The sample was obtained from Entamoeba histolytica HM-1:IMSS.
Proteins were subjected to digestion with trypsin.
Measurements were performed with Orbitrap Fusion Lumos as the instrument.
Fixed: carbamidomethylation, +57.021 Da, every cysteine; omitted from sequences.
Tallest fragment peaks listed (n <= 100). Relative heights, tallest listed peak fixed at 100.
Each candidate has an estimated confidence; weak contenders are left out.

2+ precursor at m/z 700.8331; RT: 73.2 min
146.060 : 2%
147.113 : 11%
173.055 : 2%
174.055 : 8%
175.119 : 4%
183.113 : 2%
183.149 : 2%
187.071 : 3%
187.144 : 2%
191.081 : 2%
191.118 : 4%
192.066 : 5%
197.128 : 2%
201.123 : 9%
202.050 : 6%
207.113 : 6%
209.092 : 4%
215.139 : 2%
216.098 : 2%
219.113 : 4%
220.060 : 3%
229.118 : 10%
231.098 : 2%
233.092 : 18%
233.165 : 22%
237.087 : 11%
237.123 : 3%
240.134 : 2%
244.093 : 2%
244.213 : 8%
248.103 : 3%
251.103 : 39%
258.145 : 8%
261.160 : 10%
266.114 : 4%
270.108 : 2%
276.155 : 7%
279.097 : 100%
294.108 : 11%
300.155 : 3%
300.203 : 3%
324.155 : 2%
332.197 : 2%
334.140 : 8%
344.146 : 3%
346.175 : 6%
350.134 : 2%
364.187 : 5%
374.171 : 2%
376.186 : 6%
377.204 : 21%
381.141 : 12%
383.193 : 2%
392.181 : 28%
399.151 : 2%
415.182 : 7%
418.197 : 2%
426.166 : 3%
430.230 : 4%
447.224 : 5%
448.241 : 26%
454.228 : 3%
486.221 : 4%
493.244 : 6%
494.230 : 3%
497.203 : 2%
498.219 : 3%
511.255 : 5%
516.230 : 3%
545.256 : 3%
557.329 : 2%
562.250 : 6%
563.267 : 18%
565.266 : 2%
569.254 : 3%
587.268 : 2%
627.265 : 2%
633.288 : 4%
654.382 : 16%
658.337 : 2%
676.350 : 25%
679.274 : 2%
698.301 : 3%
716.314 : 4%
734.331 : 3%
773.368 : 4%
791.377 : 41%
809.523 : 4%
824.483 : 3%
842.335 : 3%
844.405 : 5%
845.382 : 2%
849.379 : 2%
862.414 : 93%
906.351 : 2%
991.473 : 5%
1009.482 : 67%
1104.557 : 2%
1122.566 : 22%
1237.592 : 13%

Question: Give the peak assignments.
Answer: y1 +K at 147.113 | y2 +E at 276.155 | y3 +T at 377.204 | y4 +A at 448.241 | y5 +D at 563.267 | y6 +L at 676.350 | y7 +D at 791.377 | y8 +A at 862.414 | y9 +F at 1009.482 | y10 +L at 1122.566 | y11 +D at 1237.592 | b2 +YD at 279.097 | b3 +L at 392.181 | y2-18 at 258.145 | y4-18 at 430.230 | y5-18 at 545.256 | y6-18 at 658.337 | y7-18 at 773.368 | y8-18 at 844.405 | y8-17 at 845.382 | y9-18 at 991.473 | y10-18 at 1104.557 | b3-18 at 374.171 | a2 at 251.103 | a3 at 364.187 | internal AD at 187.071 | internal FA-28 at 191.118 | internal DL-28 at 201.123 | internal FA at 219.113 | internal DL at 229.118 | internal TE at 231.098 | internal LF-28 at 233.165 | internal LF at 261.160 | internal ADL at 300.155 | internal LFA at 332.197 | internal FAD at 334.140 | internal DLD at 344.146 | internal DLF at 376.186 | internal ADLD at 415.182 | internal DLFA at 447.224

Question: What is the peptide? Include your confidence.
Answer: YDLFADLDATEK
P(correct): 0.99

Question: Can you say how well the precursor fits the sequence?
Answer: Calc. m/z 700.8326, error +0.7 ppm.

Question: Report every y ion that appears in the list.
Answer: y1, y2, y3, y4, y5, y6, y7, y8, y9, y10 and y11.

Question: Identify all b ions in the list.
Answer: b2 and b3.